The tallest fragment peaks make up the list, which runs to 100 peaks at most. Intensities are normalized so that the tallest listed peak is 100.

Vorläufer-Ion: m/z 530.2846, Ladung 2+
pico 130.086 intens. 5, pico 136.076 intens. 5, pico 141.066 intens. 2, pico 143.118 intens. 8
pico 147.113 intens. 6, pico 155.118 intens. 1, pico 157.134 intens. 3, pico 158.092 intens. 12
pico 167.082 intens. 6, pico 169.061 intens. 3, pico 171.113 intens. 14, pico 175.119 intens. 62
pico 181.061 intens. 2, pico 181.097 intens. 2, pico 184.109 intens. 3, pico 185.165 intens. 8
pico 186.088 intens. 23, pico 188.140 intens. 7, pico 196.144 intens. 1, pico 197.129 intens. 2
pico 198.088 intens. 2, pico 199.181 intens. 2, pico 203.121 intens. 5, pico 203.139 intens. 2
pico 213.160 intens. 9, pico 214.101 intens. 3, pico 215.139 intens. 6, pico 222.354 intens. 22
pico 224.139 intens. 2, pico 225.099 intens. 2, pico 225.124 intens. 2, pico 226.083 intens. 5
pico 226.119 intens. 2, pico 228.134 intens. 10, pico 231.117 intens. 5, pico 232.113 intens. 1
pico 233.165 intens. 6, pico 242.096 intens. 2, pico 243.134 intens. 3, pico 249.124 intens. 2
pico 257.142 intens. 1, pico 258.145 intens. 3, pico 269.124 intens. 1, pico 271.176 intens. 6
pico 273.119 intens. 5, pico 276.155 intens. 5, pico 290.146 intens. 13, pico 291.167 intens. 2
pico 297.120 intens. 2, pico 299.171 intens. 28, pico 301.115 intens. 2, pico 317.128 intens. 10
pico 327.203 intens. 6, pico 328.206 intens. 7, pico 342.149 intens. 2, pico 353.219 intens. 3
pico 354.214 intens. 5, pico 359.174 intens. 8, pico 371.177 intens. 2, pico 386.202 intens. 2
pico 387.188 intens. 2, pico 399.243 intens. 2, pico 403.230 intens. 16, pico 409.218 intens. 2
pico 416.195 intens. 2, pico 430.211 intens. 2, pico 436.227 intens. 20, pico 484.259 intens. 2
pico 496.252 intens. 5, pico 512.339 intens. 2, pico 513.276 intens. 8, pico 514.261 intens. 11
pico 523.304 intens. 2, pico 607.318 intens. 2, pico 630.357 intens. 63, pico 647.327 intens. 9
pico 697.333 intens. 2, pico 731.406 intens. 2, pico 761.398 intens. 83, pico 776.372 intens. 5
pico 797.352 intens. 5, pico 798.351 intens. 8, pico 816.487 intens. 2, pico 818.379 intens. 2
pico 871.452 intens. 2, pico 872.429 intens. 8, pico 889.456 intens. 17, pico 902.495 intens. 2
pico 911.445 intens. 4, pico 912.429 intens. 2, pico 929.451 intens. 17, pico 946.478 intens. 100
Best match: IGQMVQIDR
Reliability: firm, 99%
Calculated mass: 1058.5543 Da | Mass error: +0.4 ppm | Share of listed intensity explained: 71% | Bonds covered: 7 of 8 | Observed mass: 1058.555 Da | Order not fixed by the main ion series: V5-Q6
Peak annotations: [(143.118, "a2"), (158.092, "y1-NH3"), (171.113, "b2"), (175.119, "y1"), (186.088, "internal GQ"), (203.121, "internal MV-CO"), (228.134, "internal VQ"), (231.117, "internal MV"), (257.142, "y4-H2O++"), (271.176, "a3"), (273.119, "y2-NH3"), (290.146, "y2"), (299.171, "b3"), (317.128, "internal GQM"), (359.174, "internal QMV"), (386.202, "y3-NH3"), (403.230, "y3"), (416.195, "internal GQMV"), (430.211, "b4"), (436.227, "y7-H2O++"), (513.276, "y4-H2O"), (514.261, "y4-NH3"), (630.357, "y5"), (761.398, "y6"), (871.452, "y7-H2O"), (872.429, "y7-NH3"), (889.456, "y7"), (929.451, "y8-NH3"), (946.478, "y8")]

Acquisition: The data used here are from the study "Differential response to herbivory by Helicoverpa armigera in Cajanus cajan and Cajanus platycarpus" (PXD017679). This one is from Cajanus cajan. The sample: material: leaf. Peptides were produced with trypsin as the protease. Spectra from Q Exactive HF.